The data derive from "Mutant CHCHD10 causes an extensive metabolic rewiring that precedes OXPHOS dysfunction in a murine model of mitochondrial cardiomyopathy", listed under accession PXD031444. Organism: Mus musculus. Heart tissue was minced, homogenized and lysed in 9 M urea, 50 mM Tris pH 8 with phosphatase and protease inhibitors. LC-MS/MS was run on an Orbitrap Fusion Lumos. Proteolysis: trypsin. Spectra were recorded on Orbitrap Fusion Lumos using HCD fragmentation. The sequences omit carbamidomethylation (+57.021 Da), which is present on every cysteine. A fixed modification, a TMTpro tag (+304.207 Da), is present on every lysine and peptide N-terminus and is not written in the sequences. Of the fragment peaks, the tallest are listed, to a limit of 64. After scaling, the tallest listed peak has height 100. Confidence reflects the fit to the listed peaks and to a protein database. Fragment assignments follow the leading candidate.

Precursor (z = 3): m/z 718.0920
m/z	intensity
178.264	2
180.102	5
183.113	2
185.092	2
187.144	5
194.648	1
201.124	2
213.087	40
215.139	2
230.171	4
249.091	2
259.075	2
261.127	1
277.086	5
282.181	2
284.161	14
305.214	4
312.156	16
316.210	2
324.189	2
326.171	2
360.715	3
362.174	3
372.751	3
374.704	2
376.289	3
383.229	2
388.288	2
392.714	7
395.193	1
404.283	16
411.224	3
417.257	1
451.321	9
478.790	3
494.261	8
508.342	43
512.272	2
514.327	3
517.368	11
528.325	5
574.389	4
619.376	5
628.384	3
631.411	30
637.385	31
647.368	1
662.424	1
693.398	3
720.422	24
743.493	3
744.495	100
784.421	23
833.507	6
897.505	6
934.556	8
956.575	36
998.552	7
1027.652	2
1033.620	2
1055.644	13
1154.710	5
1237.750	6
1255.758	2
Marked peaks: {"internal VT-H2O": 183.11, "internal PD-CO": 185.09, "internal TI-CO": 187.14, "internal VT": 201.12, "internal PD": 213.09, "internal TI": 215.14, "internal M(+15.99)E-CO": 249.09, "internal M(+15.99)E-H2O": 259.08, "internal IM(+15.99)": 261.13, "internal M(+15.99)E": 277.09, "intact tag": 305.21, "internal PDV": 312.16, "internal LPD": 326.17, "y4-CH4SO++": 360.72, "internal TIM(+15.99)": 362.17, "a1": 376.29, "y4++": 392.71, "b1": 404.28, "internal PDVV": 411.22, "y1": 451.32, "y2": 508.34, "internal PDVVT": 512.27, "b2": 517.37, "b3": 574.39, "y3-H2O": 619.38, "b4": 631.41, "y3": 637.39, "y4-CH4SO": 720.42, "b5": 744.50, "y4": 784.42, "y5-CH4SO": 833.51, "y5": 897.51, "y6-CH4SO": 934.56, "b7": 956.58, "y6": 998.55, "a8": 1027.65, "y7-CH4SO": 1033.62, "b8": 1055.64, "b9": 1154.71, "b10-H2O": 1237.75, "b10": 1255.76}
Candidate sequences:
1. VIGGLPDVVTIM(+15.99)EGK (confidence 0.99)
Modified residues: oxidation on M12; Molecular formula: C84[13C]14H168N18[15N]4O28S; Theoretical neutral mass: 2151.2470 Da; Precursor error: +3.3 ppm; Share of listed intensity explained: 87%; Backbone bonds with an ion: 13 of 14; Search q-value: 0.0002; Measured neutral mass: 2151.254 Da; Residues the ladder does not order: P6-D7